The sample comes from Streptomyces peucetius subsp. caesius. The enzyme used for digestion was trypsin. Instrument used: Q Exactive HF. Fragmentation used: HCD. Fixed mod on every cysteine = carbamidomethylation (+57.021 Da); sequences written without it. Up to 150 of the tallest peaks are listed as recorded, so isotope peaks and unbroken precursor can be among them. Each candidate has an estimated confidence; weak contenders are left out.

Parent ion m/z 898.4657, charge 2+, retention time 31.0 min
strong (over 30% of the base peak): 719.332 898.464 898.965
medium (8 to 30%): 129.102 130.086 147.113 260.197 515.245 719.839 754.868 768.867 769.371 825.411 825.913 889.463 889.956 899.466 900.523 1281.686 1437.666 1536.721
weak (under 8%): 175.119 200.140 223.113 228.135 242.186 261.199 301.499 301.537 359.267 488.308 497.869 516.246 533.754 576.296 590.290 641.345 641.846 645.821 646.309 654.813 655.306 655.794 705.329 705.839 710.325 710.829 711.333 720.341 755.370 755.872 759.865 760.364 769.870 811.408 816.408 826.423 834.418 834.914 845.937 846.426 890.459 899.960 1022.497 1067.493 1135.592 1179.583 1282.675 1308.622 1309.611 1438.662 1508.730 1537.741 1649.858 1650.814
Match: KAAEDHREEIEEVLK (0.99)
Modifications: none
Elemental formula: C76H126N22O28
Share of listed intensity explained: 83%
Bond coverage: 9 of 14
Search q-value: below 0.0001
Protein match: Cell division protein FtsZ (ftsZ, A0ABY6I3R2)
Position in protein: 77-91
Taxon: Streptomyces peucetius
Precursor neutral mass: 1794.917 Da
Order not fixed by the main ion series: A3-D5, H6-E9
Marked peaks: y1 (147.113), y2 (260.197), y3 (359.267), y4 (488.308), y10 (1281.686), y10++ (641.345), y14++ (834.418), b2 (200.140), b5 (515.245), b9++ (533.754), b10 (1179.583), b10++ (590.290), b11 (1308.622), b11++ (654.813), b12 (1437.666), b12++ (719.332), b13 (1536.721), b13++ (768.867), b14++ (825.411), y1-H2O (129.102), y1-NH3 (130.086), y2-H2O (242.186), y12-NH3 (1508.730), y12-NH3++ (754.868), y14-NH3 (1650.814), b11-NH3++ (646.309), b12-H2O++ (710.325), b13-H2O++ (759.865), b14-H2O++ (816.408), p-H2O++ (889.463), p++ (898.464), y2 iso1 (261.199), b5 iso1 (516.246), y10++ iso1 (641.846), b12-H2O++ iso1 (710.829), b12-H2O++ iso2 (711.333), b12++ iso1 (719.839), b12++ iso2 (720.341), y12-NH3++ iso1 (755.370), y12-NH3++ iso2 (755.872), b13-H2O++ iso1 (760.364), b13++ iso1 (769.371), b13++ iso2 (769.870), b14++ iso1 (825.913), y14++ iso1 (834.914), p++ iso1 (898.965), p++ iso2 (899.466), p++ iso3 (899.960), b12 iso1 (1438.662)